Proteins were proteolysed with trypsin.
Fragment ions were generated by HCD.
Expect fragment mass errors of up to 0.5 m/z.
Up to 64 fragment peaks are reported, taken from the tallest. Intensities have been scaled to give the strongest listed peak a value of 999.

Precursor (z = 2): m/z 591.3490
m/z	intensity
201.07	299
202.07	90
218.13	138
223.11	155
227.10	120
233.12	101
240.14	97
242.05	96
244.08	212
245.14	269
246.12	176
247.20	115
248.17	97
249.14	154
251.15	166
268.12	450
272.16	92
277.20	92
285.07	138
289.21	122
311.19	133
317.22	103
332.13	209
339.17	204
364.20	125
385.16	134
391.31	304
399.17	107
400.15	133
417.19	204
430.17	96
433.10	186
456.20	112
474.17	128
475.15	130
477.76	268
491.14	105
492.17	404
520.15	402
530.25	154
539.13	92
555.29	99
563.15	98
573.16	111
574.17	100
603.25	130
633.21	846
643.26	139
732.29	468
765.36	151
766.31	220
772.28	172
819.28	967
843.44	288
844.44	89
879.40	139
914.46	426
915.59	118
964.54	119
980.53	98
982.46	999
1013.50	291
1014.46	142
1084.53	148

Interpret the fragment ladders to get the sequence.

The precursor is at m/z 591.3490, its charge is 2+, and its neutral mass is 1180.683 Da.

y ions, from the C-terminus, starting at water plus a proton (19.018):
y2 218.13: +199.11 = possibly A + K/Q
y3 289.21: +71.08 = A
y4 417.19: +127.98 = K/Q
y5 530.25: +113.06 = L/I
y6 643.26: +113.01 = L/I
y7 772.28: +129.02 = E
y8 843.44: +71.16 = A
y9 914.46: +71.02 = A
y10 1013.50: +99.04 = V
y11 1084.53: +71.03 = A
Delta mass, final y ion to intact peptide (MH+): 97.16 = P

b series, read from the N-terminus, beginning at a proton (1.007):
b? 268.12: +267.11 = residues not identified by this step
b? 339.17: +71.05 = A
b? 539.13: +199.96 = possibly A + E, or L/I + S, or T + V
b? 765.36: +226.23 = possibly E + P, or L/I + L/I
b? 964.54: +199.18 = possibly A + K/Q
From the last b ion up to MH+ less water: 199.14 = possibly A + K/Q

Combined: PAVAAELL(K/Q)A[199.11]. These steps give only the mass of each gap. L is written for L/I.

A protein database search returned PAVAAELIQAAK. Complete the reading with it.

- AK: calculated 199.132, observed 199.11
Total: 1180.682 Da calculated, 1180.683 Da from the precursor.

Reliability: 0.99
Labelled peaks:
201.07: y2-17
218.13: y2
240.14: a3
268.12: b3
289.21: y3
311.19: a4
339.17: b4
399.17: y4-18
400.15: y4-17
417.19: y4
530.25: y5
539.13: b6
643.26: y6
765.36: b8
772.28: y7
843.44: y8
844.44: y8 13C
914.46: y9
915.59: y9 13C
964.54: b10
1013.50: y10
1014.46: y10 13C
1084.53: y11